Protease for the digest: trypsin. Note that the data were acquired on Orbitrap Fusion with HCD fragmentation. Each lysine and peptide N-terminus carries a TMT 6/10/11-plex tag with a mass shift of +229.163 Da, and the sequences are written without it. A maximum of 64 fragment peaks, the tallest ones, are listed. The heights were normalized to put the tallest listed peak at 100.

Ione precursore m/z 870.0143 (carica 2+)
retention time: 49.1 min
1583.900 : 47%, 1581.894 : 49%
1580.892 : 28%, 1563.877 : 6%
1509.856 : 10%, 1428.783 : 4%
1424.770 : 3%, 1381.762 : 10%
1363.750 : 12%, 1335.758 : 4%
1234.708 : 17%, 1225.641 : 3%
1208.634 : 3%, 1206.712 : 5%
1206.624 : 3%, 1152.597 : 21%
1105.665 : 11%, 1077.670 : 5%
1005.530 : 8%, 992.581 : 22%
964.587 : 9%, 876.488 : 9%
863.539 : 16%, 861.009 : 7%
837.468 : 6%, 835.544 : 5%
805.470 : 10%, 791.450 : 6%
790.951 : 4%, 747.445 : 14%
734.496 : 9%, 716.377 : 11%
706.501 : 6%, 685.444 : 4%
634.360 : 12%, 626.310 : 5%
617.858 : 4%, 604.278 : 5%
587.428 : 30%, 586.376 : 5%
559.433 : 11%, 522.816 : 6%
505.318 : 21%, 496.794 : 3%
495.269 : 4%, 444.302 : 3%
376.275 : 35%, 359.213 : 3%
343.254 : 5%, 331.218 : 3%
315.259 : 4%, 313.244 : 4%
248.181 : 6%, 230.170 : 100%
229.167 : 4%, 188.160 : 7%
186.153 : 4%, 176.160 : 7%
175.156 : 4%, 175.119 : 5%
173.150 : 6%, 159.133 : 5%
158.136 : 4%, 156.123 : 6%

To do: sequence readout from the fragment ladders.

The precursor at m/z 870.0143, charge 2+, has a neutral mass of 1738.014 Da.

For the y series, read from the C-terminus and start from water plus a proton (19.018):
y1 376.275: +357.257 = K(+229.16)
y2 505.318: +129.043 = E
y3 634.360: +129.042 = E
y4 747.445: +113.085 = L/I
y5 876.488: +129.043 = E
y6 1005.530: +129.042 = E
y7 1152.597: +147.067 = F
From the last y ion to the whole peptide (MH+): 586.42 = K(+229.16) with the terminal +229.16

b ladder, starting at 1.007 for a proton, read from the N-terminus:
b1 587.428: +586.421 = K(+229.16) with the terminal +229.16
b2 734.496: +147.068 = F
b3 863.539: +129.043 = E
b4 992.581: +129.042 = E
b5 1105.665: +113.084 = L/I
b6 1234.708: +129.043 = E
b7 1363.750: +129.042 = E
MH+ minus water minus the last b ion: 357.26 = K(+229.16)

The peptide KFEELEEK is the match, with a theoretical mass of 1738.012 Da. Note that the steps do not separate L from I.

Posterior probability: 99%
Peak assignments: 230.170 is whole tag; 376.275 is y1; 587.428 is b1; 992.581 is b4; 505.318 is y2; 1152.597 is y7; 1234.708 is b6; 863.539 is b3; 747.445 is y4; 1363.750 is b7; 634.360 is y3; 559.433 is a1; 1105.665 is b5; 964.587 is a4; 876.488 is y5; 734.496 is b2; 1005.530 is y6; 861.009 is prec-18^2; 706.501 is a2; 835.544 is a3; 1077.670 is a5; 1206.712 is a6; 1335.758 is a7; 617.858 is b6^2; 496.794 is b4^2